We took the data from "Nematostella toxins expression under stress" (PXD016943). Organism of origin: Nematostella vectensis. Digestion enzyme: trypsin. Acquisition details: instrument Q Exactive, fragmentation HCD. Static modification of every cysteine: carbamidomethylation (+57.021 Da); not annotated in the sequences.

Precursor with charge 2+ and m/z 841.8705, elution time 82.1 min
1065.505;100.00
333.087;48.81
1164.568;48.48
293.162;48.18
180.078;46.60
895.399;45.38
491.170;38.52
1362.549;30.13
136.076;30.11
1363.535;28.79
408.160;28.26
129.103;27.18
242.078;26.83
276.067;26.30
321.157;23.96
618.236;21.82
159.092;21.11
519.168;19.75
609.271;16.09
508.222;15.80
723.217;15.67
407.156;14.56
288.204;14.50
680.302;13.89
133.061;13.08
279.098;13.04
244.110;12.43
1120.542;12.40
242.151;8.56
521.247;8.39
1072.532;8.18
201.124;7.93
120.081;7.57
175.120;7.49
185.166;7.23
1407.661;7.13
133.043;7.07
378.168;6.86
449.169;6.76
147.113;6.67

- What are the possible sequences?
  DCGWVGISQATCNSK - confident

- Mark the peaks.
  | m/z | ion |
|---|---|
| 1065.505 | y10 |
| 333.087 | b3 |
| 1164.568 | y11 |
| 895.399 | y8 |
| 491.170 | a4 |
| 129.103 | y1-H2O |
| 276.067 | b2 |
| 618.236 | b5 |
| 159.092 | W immonium |
| 519.168 | b4 |
| 609.271 | y5 |
| 508.222 | y4 |
| 680.302 | y6 |
| 244.110 | internal GW |
| 201.124 | internal IS |
| 1407.661 | y13 |
| 133.043 | C(cam) immonium |
| 147.113 | y1 |

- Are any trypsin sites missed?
  The peptide contains none.

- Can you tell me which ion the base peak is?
  m/z 1065.505 = y10; the last 10 residues (GISQATCNSK), charge 1+.